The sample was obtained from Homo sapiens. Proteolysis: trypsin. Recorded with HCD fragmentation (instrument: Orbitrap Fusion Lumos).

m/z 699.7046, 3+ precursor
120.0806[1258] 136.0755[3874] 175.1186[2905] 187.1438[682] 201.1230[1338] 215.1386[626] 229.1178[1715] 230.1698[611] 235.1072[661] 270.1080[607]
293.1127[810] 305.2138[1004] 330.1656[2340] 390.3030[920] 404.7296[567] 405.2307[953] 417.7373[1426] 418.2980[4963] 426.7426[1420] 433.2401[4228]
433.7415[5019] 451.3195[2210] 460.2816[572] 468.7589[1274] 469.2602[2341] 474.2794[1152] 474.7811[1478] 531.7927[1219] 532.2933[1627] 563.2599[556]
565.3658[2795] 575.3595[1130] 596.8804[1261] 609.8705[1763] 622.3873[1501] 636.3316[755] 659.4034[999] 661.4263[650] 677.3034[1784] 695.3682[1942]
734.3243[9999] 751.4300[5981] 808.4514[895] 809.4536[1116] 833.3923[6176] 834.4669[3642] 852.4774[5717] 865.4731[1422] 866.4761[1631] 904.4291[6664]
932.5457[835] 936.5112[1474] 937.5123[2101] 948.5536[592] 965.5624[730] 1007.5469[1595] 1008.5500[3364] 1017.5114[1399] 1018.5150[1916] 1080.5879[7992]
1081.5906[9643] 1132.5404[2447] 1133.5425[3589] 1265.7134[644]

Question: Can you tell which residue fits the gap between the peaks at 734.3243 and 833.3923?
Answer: The spacing comes out at 99.0680. That corresponds to valine (V), residue mass 99.0684.

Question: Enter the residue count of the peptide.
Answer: A total of 16 residues.

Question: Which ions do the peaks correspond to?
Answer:
175.1186 → y1 +R
563.2599 → y4 +C[Carbamidomethyl]LD
677.3034 → y5 +N
734.3243 → y6 +G
833.3923 → y7 +V
904.4291 → y8 +A
1017.5114 → y9 +I
1132.5404 → y10 +D
418.2980 → b1 +[TMTpro]-I
565.3658 → b2 +F
622.3873 → b3 +G
751.4300 → b4 +E
852.4774 → b5 +T
965.5624 → b6 +I
1080.5879 → b7 +D
834.4669 → b5-H2O
390.3030 → a1
187.1438 → TI-CO internal
201.1230 → ID-CO internal
215.1386 → TI internal
229.1178 → ID internal
330.1656 → TID internal
120.0806 → imm. F
305.2138 → intact tag
1081.5906 → b7 M+1

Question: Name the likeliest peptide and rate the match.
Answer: [TMTpro]-IFGETIDIAVGNC[Carbamidomethyl]LDR
Posterior probability: 0.99
Not ruled out: none

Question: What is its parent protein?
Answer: tRNA N6-adenosine threonylcarbamoyltransferase (OSGEP, Q9NPF4), residues 148 to 163.

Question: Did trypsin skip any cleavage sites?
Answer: The peptide contains none.

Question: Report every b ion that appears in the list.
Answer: b1, b2, b3, b4, b5, b6 and b7.